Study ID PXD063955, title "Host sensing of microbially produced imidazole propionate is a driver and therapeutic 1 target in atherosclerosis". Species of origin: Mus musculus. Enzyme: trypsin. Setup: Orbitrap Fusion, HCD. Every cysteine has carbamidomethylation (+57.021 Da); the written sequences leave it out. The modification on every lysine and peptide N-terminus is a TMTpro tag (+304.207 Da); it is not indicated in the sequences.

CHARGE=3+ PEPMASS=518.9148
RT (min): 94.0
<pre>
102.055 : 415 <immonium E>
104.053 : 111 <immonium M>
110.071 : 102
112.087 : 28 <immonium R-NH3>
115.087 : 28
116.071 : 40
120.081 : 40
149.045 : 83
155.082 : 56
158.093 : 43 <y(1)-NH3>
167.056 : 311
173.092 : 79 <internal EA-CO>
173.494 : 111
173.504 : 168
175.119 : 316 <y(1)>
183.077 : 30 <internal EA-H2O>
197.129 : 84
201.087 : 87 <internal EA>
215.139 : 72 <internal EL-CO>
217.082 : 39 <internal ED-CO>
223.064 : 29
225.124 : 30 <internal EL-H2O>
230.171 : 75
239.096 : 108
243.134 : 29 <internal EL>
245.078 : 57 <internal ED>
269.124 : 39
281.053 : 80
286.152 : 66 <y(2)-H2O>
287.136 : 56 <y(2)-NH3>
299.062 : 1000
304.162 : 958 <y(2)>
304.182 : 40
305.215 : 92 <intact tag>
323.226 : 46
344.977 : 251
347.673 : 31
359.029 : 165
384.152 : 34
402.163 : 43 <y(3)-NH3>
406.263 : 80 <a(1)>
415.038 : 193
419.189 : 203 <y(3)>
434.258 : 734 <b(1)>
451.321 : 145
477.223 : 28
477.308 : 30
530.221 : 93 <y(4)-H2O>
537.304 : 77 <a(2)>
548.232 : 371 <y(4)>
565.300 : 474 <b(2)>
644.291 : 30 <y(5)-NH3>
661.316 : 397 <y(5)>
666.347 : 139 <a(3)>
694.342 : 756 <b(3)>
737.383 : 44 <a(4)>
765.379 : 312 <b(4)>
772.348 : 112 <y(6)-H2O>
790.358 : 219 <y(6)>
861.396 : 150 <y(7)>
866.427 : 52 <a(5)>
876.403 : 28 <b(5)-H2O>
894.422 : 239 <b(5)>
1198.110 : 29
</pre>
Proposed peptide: EMEAELEDER, almost certain
PTMs: only the fixed ones
Calculated mass: 1553.7204 Da
Bond coverage: 9 of 9
Species: Mus musculus
Observed mass: 1553.723 Da
Residues the ladder does not order: none